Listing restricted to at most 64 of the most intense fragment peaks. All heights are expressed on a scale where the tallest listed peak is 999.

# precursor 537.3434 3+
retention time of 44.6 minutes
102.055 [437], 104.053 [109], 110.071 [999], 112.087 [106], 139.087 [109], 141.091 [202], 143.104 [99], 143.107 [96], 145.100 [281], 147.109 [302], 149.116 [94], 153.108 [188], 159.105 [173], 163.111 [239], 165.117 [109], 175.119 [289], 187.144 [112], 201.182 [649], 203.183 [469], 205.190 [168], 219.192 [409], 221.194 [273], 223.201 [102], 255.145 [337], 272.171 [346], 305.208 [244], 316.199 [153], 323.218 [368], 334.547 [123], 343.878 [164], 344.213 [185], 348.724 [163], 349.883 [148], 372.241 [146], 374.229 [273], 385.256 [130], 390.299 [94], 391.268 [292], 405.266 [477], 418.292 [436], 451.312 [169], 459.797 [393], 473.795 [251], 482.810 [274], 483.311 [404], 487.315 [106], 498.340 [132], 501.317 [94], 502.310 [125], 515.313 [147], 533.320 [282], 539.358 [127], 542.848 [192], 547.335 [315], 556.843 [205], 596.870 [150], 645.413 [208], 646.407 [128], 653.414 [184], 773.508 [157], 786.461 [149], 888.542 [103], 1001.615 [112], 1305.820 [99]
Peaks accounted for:
y(1) +R	175.119
y(2) +P	272.171
y(3) +I	385.256
y(4) +I	498.340
y(5) +F	645.413
y(6)++ +K(+304.21)	539.358
y(7)++ +D	596.870
b(1) +(+304.21)-I	418.292
b(2) +D	533.320
b(3)++ +K(+304.21)	483.311
b(4)++ +F	556.843
y(2)-NH3	255.145
b(2)-H2O	515.313
a(1)	390.299
immonium R-NH3	112.087
Call: (+304.21)-IDK(+304.21)FIIPR
Confidence in the match: firm, 99%
Modified residues: an iTRAQ 8-plex tag on the N-terminus and an iTRAQ 8-plex tag on K3 | Elemental formula: C62[13C]14H128N18[15N]2O17 | Explained intensity: 23% | Bond coverage: 7 of 7 | Stretches of unproven order: none

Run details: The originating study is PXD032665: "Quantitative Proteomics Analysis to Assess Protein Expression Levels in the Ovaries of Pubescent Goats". The sample was obtained from Capra hircus. The proteins underwent trypsin digestion. Recorded on Q Exactive HF.